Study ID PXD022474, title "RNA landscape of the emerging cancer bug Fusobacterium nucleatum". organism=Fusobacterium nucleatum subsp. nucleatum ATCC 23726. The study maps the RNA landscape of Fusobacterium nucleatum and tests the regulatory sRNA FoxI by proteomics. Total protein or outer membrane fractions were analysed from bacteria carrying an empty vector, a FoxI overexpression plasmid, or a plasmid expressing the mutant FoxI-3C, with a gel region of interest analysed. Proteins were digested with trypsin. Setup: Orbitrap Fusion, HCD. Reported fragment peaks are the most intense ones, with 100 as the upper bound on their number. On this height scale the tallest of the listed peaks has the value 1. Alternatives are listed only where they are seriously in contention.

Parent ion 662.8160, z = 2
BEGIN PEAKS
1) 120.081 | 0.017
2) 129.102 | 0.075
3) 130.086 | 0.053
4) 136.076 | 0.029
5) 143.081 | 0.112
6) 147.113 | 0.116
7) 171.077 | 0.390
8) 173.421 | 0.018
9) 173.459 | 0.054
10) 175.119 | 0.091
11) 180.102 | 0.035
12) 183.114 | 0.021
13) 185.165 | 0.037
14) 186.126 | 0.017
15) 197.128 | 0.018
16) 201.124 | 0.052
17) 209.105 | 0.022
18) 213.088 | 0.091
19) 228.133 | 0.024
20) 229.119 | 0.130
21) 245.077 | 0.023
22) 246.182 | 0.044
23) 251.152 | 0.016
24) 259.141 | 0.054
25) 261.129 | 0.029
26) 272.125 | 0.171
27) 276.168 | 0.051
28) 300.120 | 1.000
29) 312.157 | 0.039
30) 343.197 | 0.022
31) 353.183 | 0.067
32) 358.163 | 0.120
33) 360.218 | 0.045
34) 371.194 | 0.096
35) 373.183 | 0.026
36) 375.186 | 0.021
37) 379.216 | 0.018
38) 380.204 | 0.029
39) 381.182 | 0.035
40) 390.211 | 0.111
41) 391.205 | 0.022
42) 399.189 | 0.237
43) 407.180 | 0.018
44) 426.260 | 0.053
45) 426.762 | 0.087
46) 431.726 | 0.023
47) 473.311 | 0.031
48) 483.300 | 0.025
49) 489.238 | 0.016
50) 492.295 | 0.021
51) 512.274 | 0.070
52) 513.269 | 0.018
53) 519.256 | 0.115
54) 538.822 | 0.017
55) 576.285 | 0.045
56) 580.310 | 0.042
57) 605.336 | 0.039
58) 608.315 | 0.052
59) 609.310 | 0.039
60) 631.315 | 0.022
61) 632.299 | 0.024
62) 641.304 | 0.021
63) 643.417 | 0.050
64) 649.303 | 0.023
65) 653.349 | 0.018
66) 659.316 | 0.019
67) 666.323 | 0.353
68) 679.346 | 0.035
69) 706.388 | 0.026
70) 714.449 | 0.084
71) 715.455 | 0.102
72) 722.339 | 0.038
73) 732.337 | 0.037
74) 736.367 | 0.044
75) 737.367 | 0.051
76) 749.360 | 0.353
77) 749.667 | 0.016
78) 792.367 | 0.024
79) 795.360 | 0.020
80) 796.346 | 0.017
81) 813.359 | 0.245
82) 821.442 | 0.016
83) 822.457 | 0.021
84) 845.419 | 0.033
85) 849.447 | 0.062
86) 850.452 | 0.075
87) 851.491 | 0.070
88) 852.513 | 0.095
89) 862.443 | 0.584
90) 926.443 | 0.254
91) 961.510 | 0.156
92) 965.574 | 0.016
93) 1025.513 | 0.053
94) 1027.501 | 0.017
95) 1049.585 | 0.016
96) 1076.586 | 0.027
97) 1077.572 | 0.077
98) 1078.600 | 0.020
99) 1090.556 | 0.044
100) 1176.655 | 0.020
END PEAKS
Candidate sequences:
1. [Delta:H(2)C(2)]-SGEVLM[Oxidation]FENTR - very likely
Modifications: an acetaldehyde adduct on the N-terminus and oxidation on M6; Error: +3.4 ppm; Explained intensity: 64%; Cleavages seen: 9 of 10; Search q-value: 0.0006; From protein: Phosphoglycerate kinase (pgk, Q8RFN7); Location: 108-118; Protein's organism: Fusobacterium nucleatum; Stretches of unproven order: S1-G2
Peak assignments: 175.119 y1 +R, 276.168 y2 +T, 390.211 y3 +N, 519.256 y4 +E, 666.323 y5 +F, 813.359 y6 +M[Oxidation], 407.180 y6²⁺, 926.443 y7 +L, 1025.513 y8 +V, 171.077 b2 +[Delta:H(2)C(2)]-SG, 300.120 b3 +E, 399.189 b4 +V, 512.274 b5 +L, 259.141 y2-NH3, 373.183 y3-NH3, 749.360 y6-CH4SO, 375.186 y6-CH4SO²⁺, 862.443 y7-CH4SO, 961.510 y8-CH4SO, 1090.556 y9-CH4SO, 381.182 b4-H2O, 641.304 b6-H2O, 143.081 a2, 272.125 a3, 371.194 a4, 201.124 EV-CO internal, 229.119 EV internal, 261.129 LM[Oxidation] internal, 489.238 EVLM[Oxidation] internal, 120.081 F immonium